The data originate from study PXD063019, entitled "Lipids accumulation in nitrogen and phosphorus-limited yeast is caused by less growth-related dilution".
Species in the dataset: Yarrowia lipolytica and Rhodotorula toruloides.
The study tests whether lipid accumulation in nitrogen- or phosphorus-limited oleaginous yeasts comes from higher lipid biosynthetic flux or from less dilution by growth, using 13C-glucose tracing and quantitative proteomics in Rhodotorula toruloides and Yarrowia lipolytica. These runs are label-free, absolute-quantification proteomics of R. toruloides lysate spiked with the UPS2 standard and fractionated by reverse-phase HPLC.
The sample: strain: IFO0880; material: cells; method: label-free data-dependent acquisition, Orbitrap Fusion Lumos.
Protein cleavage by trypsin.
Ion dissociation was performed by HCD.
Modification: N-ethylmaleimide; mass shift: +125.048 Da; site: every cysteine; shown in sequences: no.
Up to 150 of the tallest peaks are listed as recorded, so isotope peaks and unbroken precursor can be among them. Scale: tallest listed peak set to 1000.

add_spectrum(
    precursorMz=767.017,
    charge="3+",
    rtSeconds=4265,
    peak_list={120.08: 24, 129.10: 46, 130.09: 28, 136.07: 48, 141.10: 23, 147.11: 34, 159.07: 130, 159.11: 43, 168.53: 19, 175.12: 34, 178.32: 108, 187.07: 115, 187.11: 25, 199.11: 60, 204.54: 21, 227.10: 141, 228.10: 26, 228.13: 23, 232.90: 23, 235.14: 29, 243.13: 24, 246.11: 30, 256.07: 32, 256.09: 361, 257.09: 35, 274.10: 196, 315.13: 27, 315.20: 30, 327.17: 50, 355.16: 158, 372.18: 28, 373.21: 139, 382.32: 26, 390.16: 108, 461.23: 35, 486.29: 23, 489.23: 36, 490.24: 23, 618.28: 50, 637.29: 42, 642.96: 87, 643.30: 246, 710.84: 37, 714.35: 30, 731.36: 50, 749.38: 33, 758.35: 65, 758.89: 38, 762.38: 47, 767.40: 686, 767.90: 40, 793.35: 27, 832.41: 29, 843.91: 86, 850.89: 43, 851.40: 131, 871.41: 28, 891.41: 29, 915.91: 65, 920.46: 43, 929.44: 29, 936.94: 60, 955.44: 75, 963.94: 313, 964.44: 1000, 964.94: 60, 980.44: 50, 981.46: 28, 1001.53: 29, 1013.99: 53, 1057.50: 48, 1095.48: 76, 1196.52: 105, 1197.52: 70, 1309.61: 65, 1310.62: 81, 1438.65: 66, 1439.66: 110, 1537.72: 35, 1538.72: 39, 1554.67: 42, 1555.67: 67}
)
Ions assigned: 256.09 (b_3-H2O); 963.94 (b_16²⁺); 274.10 (b_3); 355.16 (b_4-H2O); 373.21 (y_3); 851.40 (y_6); 159.07 (a_2); 187.07 (b_2); 1439.66 (y_11+i); 390.16 (int(PEY)); 1196.52 (y_9); 1310.62 (y_10+i); 1095.48 (y_8); 955.44 (y_15-NH3²⁺); 1197.52 (y_9+i); 1438.65 (y_11); 1309.61 (y_10); 980.44 (y_7); 618.28 (int(PEYVE)); 731.36 (int(PEYVEL)); 136.07 (imm(Y)); 129.10 (y_1-H2O); 850.89 (y_13²⁺); 1538.72 (y_12+i); 489.23 (int(VPEY)); 1537.72 (y_12); 257.09 (b_3-H2O+i); 147.11 (y_1); 246.11 (a_3); 714.35 (y_5); 235.14 (y_4-NH3²⁺); 130.09 (y_1-NH3); 793.35 (b_14²⁺); 187.11 (y_3²⁺); 486.29 (y_4)
Suggested sequence: DASVPEYVELTDEHCLPEK (0.99)
PTMs: only the fixed ones; Elemental formula: C100H151N23O37S; Calculated monoisotopic mass: 2298.0362 Da; Share of listed intensity explained: 44%; Backbone bonds with an ion: 14 of 18; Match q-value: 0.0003